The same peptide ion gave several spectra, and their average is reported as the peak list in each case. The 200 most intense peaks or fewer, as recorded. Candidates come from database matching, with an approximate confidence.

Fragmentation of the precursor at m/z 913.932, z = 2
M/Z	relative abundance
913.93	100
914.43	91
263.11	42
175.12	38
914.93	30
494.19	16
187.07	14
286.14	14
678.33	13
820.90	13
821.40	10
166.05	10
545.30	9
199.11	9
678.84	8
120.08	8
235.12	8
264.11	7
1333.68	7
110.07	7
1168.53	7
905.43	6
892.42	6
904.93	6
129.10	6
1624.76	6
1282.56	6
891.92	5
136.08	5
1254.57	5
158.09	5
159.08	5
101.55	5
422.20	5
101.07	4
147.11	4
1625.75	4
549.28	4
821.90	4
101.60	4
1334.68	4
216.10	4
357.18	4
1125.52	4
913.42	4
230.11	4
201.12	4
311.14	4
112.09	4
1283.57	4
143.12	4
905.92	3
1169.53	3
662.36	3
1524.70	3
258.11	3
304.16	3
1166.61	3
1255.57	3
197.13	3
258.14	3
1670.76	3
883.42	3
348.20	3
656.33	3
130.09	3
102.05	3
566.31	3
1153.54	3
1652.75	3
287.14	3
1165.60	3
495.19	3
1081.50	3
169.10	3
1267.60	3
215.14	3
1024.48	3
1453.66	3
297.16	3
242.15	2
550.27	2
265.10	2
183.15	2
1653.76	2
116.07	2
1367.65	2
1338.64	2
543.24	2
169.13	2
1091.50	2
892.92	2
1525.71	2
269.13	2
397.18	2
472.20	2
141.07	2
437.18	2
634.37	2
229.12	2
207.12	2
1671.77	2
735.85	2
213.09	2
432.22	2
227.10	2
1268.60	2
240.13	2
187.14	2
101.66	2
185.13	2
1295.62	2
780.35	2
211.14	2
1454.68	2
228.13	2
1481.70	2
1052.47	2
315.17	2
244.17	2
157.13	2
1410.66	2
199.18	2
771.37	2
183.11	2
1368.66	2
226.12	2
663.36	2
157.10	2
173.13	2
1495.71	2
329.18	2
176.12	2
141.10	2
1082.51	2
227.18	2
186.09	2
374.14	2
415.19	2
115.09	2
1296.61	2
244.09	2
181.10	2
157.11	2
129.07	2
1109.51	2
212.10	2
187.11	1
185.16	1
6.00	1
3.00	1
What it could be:
#1 GEVADAVSGMLTELQER with a sodium ion in place of a proton (+21.982 Da) (unlocalised) - 99%
Taxon: Escherichia coli
Peak labels:
175.12 y1
304.16 y2
432.22 y3
545.30 y4
1333.68 y12
735.85 y13^2+
771.37 y14^2+
820.90 y15^2+
187.07 b2
286.14 b3
357.18 b4
494.19 b5
1052.47 b11
1282.56 b13
1652.75 b16
157.11 y1-H2O
158.09 y1-NH3
287.14 y2-NH3
415.19 y3-NH3
1453.66 y13-NH3
1524.70 y14-NH3
159.08 a2
258.14 a3
329.18 a4
1024.48 a11
1254.57 a13
1624.76 a16
904.93 precursor-H2O^2+
913.93 precursor^2+
315.17 int AVSG
101.07 imm. Q
102.05 imm. E
112.09 imm. R-NH3
176.12 y1 iso1
495.19 b5 iso1
821.40 y15^2+ iso1
821.90 y15^2+ iso2
905.43 precursor-H2O^2+ iso1
905.92 precursor-H2O^2+ iso2
914.43 precursor^2+ iso1
914.93 precursor^2+ iso2
1255.57 a13 iso1
1283.57 b13 iso1
1334.68 y12 iso1
1454.68 y13-NH3 iso1
1525.71 y14-NH3 iso1
1625.75 a16 iso1
1653.76 b16 iso1

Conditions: Material from Escherichia coli was analysed. The fragmentation method was HCD.